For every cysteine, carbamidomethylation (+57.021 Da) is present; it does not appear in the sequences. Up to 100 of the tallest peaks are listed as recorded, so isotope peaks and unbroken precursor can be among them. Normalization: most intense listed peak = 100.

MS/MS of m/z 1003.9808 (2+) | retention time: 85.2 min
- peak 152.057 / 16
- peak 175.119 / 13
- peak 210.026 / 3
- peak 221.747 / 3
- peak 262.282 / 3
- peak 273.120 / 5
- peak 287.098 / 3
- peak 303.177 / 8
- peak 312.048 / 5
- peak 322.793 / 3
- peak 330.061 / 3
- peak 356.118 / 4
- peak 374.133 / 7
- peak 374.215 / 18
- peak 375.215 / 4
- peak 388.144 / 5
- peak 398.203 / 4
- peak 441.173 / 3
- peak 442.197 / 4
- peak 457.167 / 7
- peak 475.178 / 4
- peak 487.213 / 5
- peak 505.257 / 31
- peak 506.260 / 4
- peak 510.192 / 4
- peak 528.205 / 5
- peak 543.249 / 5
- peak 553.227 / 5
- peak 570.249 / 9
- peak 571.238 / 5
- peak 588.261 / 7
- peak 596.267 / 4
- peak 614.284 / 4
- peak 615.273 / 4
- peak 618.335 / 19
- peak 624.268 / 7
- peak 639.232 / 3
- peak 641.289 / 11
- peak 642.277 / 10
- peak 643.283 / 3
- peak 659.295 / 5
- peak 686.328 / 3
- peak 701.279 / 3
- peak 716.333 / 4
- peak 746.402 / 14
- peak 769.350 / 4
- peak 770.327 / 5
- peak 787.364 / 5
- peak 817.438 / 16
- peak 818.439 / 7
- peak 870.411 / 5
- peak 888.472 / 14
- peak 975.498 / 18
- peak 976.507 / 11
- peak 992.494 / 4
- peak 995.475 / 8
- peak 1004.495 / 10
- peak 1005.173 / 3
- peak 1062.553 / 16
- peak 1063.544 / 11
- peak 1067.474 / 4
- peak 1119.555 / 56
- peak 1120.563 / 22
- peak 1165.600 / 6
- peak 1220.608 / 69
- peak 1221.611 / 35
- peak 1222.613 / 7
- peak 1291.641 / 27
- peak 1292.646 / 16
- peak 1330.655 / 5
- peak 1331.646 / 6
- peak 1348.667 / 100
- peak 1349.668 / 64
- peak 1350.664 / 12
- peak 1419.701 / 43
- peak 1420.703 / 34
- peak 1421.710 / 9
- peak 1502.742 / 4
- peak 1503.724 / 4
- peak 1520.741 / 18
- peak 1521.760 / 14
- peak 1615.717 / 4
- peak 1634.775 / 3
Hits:
#1 LSN(+0.98)GNTAGATGSSAAQIMAQR | probable, 90%
PTMs: deamidation on N3 | Error: -0.8 ppm | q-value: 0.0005
Fragment ions: 1348.67 (y14+), 1220.61 (y12+), 1349.67 (y14+ M+1), 1119.56 (y11+), 1419.70 (y15+), 1221.61 (y12+ M+1), 1420.70 (y15+ M+1), 505.26 (y4+), 1291.64 (y13+), 1120.56 (y11+ M+1), 618.34 (y5+), 975.50 (y9+), 1520.74 (y16+), 374.22 (y3+), 1292.65 (y13+ M+1), 817.44 (y7+), 1062.55 (y10+), 746.40 (y6+), 888.47 (y8+), 175.12 (y1+), 1350.66 (y14+ M+2), 976.51 (y9+ M+1), 641.29 (b7-H2O+), 642.28 (b7-NH3+), 570.25 (b6-H2O+), 1421.71 (y15+ M+2), 303.18 (y2+), 995.48 (precursor-NH3++), 588.26 (b6+), 374.13 (SN(+0.98)GN internal), 818.44 (y7+ M+1), 1222.61 (y12+ M+2), 1331.65 (y14-NH3+), 1330.66 (y14-H2O+), 571.24 (b6-NH3+), 273.12 (GNT internal), 870.41 (b10-H2O+), 770.33 (b9-NH3+), 388.14 (N(+0.98)GNT internal), 659.30 (b7+), 487.21 (b5+), 787.36 (b9+), 1502.74 (y16-H2O+), 716.33 (b8+), 375.22 (y3+ M+1), 506.26 (y4+ M+1), 1503.72 (y16-NH3+), 1615.72 (b18-H2O+), 769.35 (b9-H2O+), 1634.78 (y17+), 287.10 (N(+0.98)GN internal), 643.28 (b7-NH3+ M+1)

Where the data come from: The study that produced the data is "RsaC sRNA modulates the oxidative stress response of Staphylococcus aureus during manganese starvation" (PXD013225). Species: Staphylococcus aureus. Protein cleavage by trypsin.